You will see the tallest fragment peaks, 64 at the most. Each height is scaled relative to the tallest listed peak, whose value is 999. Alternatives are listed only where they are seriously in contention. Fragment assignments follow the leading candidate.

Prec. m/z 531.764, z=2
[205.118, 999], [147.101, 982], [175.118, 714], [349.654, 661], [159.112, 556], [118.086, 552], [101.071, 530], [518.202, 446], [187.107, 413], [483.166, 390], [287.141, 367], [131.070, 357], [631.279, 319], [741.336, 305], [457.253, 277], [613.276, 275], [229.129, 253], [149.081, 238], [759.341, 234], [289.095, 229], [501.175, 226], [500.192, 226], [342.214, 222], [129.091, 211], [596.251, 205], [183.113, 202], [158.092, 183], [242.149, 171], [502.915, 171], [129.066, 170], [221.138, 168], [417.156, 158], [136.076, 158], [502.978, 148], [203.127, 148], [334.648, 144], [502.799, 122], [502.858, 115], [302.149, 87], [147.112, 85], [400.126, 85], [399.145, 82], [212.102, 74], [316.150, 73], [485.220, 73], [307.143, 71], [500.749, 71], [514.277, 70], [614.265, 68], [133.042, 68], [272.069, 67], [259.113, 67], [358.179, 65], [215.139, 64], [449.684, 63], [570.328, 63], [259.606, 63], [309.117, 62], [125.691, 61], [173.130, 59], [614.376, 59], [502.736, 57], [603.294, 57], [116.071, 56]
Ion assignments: 101.071 -> a1, 118.086 -> y1, 133.042 -> imm. C(cam), 187.107 -> y2-H2O, 205.118 -> y2, 272.069 -> b2-NH3, 289.095 -> b2, 399.145 -> b3-H2O, 400.126 -> b3-NH3, 417.156 -> b3, 500.192 -> b4-H2O, 501.175 -> b4-NH3, 518.202 -> b4, 603.294 -> a5, 613.276 -> b5-H2O, 614.265 -> b5-NH3, 631.279 -> b5, 741.336 -> b6-H2O, 759.341 -> b6
Top candidate: QC[+57.0215]QTLQVSV
Match confidence: near certain
Other candidates: nothing close
PTMs: carbamidomethylation on C2
Chemical formula: C43H75N13O16S
Monoisotopic mass: 1061.5175 Da
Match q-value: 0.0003
Specificity: one end was not made by the enzyme
Order taken from the database: Q1-C2

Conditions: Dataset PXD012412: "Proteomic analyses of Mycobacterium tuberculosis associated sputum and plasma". Organisms in this study: Mycobacterium tuberculosis and Homo sapiens. Sample conditions: extract: FASP tryptic digest. Protease: trypsin. The instrument in this experiment was Q Exactive; ions were fragmented by HCD.